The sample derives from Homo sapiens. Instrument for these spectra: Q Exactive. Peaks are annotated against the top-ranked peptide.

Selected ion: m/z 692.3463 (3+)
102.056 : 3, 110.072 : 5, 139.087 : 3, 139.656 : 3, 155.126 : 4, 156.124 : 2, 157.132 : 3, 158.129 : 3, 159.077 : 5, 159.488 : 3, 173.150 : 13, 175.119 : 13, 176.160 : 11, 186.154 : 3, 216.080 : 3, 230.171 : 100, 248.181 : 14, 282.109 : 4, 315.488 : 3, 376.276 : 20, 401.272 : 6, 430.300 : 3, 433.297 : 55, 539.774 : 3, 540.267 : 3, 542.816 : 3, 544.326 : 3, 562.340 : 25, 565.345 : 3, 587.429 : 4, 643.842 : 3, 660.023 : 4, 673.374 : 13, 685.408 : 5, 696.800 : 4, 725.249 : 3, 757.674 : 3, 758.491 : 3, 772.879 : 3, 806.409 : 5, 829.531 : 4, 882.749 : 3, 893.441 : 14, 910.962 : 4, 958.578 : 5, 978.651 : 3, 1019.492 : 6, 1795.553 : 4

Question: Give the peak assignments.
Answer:
102.056: Imm-E
230.171: tag ion
376.276: y1
433.297: y2
542.816: b7-H3PO4++
544.326: y3-H2O
562.340: y3
587.429: b1
643.842: b9-H3PO4++
673.374: y4-H2O
758.491: b3
772.879: b11-H3PO4++
806.409: y5
829.531: b4
893.441: y6
958.578: b5
1019.492: y8-H3PO4

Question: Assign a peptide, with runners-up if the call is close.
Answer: (tmt)-K(tmt)GNAEGS(ph)SDEEGK(tmt), probable